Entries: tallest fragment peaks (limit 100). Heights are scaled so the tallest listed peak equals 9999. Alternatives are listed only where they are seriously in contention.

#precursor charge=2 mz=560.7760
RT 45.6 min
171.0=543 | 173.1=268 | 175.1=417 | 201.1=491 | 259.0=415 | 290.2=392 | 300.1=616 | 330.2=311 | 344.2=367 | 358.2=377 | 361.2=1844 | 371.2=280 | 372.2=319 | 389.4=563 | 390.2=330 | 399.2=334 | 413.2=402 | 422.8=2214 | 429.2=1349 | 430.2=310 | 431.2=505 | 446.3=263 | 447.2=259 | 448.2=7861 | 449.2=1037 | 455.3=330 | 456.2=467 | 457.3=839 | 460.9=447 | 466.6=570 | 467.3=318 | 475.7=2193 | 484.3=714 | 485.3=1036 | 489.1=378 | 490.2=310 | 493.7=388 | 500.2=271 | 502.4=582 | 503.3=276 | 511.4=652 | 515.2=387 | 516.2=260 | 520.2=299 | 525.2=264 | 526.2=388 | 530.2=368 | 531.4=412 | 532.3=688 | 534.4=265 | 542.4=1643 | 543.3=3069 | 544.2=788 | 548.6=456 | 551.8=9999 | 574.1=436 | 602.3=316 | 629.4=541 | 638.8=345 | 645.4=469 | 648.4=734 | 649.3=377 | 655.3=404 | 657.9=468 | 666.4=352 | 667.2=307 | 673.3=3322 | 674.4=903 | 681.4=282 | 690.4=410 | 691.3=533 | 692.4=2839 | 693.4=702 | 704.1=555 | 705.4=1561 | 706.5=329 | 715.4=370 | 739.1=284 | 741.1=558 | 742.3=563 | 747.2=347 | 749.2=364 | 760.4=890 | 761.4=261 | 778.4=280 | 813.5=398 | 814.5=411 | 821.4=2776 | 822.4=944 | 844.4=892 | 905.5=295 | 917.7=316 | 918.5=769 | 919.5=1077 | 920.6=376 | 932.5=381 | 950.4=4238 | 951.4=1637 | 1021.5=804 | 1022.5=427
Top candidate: VAEEMISWR, probability 99%
Molecular formula: C49H77N13O15S
Mass error: -0.7 ppm
Share of listed intensity explained: 54%
Cleavages seen: 7 of 8
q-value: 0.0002
Explained peaks: 175.1 y1, 361.2 y2, 448.2 y3, 692.4 y5, 821.4 y6, 950.4 y7, 475.7 y7^2, 1021.5 y8, 171.0 b2, 300.1 b3, 429.2 b4, 673.3 b6, 760.4 b7, 344.2 y2-17, 431.2 y3-17, 932.5 y7-18, 655.3 b6-18, 742.3 b7-18, 551.8 parent-18^2, 449.2 y3+i, 693.4 y5+i, 761.4 b7+i, 822.4 y6+i, 951.4 y7+i, 1022.5 y8+i

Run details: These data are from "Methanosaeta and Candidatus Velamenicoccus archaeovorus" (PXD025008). Digested with trypsin. The mass spectrometer used was LTQ Orbitrap Velos, with CID as the fragmentation method. Low-resolution MS/MS; allow 0.5 m/z on fragment masses.